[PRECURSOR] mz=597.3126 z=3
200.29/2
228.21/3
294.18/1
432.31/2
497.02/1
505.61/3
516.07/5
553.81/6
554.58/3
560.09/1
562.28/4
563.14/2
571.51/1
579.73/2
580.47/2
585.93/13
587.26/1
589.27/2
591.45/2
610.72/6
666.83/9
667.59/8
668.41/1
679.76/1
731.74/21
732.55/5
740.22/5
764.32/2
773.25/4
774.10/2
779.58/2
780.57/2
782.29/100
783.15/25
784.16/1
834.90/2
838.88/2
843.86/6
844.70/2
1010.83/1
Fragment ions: 782.29: y13++, 731.74: y12++, 666.83: y11++, 553.81: y9++, 505.61: y8++, 228.21: b2, 200.29: a2, 591.45: p-H2O+++
Peptide: NLTEILPEEEKAEFK
ID confidence: near certain
Modifications: none
Chemical formula: C80H128N18O28
Theoretical neutral mass: 1788.9145 Da
Error: +0.8 ppm
Intensity explained: 55%
Cleavages seen: 5 of 14
Source protein: TCTP domain-containing protein (SELMODRAFT_161252, D8SHD6)
Residues: 97-111
Taxon: Selaginella moellendorffii
Neutral mass: 1788.916 Da

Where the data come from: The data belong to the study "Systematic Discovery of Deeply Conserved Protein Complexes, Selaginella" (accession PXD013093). The biological material was derived from Selaginella moellendorffii. Conditions of this sample: run type: fraction series; material: green tissue; extract: native protein extract, size exclusion chromatography; fraction: SEC fraction 26. Proteolysis was carried out with trypsin. MS instrument: Orbitrap Fusion Lumos. Fragment m/z values are accurate only to about 0.5.